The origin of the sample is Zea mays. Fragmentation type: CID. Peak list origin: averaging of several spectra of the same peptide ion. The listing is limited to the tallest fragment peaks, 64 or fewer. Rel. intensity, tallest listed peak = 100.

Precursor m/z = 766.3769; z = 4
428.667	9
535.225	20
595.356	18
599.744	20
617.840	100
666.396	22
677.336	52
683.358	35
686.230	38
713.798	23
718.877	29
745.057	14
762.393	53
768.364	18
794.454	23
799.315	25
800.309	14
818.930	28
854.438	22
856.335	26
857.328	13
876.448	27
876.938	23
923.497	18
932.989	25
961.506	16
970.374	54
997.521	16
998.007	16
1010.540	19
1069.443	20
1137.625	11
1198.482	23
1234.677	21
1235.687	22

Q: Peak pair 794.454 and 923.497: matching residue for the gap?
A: Between the peaks lies a gap of 129.043, matching glutamate (E), for which the residue mass is 129.043.

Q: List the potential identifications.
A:
1) EHGMAC[+57.0215]LGNVELDLSAMPTLEQAHAVIR: 0.99

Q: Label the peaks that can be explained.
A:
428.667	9 b8²⁺
535.225	20 b10²⁺
595.356	18 y5
599.744	20 b11²⁺
617.840	100 y11²⁺
666.396	22 y6
677.336	52 ?
683.358	35 y12²⁺
686.230	38 b6
713.798	23 b13²⁺
718.877	29 y13²⁺
745.057	14 ?
762.393	53 y14²⁺
768.364	18 ?
794.454	23 y7
799.315	25 b7
800.309	14 b7+i
818.930	28 y15²⁺
854.438	22 ?
856.335	26 b8
857.328	13 b8+i
876.448	27 y16²⁺
876.938	23 y16²⁺+i
923.497	18 y8
932.989	25 y17²⁺
961.506	16 ?
970.374	54 b9
997.521	16 ?
998.007	16 ?
1010.540	19 ?
1069.443	20 b10
1137.625	11 y10
1198.482	23 b11
1234.677	21 y11
1235.687	22 y11+i

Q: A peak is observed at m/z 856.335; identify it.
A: The identity of the m/z 856.335 peak is b8: the first 8 residues (EHGMACLG), charge 1+.

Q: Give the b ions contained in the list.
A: b6, b7, b8, b9, b10, b11 and b13.

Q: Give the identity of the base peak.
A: m/z 617.840 is identified as y11²⁺, representing the last 11 residues (PTLEQAHAVIR), charge 2+.